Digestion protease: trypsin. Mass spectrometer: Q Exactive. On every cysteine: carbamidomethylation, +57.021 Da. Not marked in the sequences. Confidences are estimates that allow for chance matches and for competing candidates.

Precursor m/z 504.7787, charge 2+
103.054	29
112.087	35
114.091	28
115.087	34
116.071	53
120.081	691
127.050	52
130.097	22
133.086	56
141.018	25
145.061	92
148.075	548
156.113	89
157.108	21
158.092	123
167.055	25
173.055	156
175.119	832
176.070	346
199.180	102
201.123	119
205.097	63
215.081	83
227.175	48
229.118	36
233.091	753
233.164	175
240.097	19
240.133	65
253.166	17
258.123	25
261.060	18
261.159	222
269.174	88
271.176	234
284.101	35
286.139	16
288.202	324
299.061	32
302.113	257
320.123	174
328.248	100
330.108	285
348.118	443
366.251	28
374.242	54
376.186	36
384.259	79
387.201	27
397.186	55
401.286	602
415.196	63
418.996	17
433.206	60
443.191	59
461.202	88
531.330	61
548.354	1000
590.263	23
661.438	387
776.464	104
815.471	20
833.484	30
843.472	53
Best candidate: [Formyl]-FGDLFLLR
Conf.: high, 90%
Modifications: formylation on the N-terminus | Mass error: -1.2 ppm | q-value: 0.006 | Observed mass: 1007.543 Da | Order not shown by the fragments: none
Annotated peaks: 175.119 y1; 288.202 y2; 401.286 y3; 548.354 y4; 661.438 y5; 776.464 y6; 833.484 y7; 176.070 b1; 233.091 b2; 348.118 b3; 461.202 b4; 157.108 y1-18; 158.092 y1-17; 271.176 y2-17; 384.259 y3-17; 531.330 y4-17; 815.471 y7-18; 215.081 b2-18; 330.108 b3-18; 443.191 b4-18; 590.263 b5-18; 148.075 a1; 205.097 a2; 320.123 a3; 433.206 a4; 145.061 internal-GD-28; 173.055 internal-GD; 199.180 internal-LL-28; 201.123 internal-DL-28; 227.175 internal-LL; 229.118 internal-DL; 233.164 internal-LF-28; 261.159 internal-LF; 286.139 internal-GDL; 374.242 internal-LFL; 376.186 internal-DLF; 112.087 Imm-R-17; 120.081 Imm-F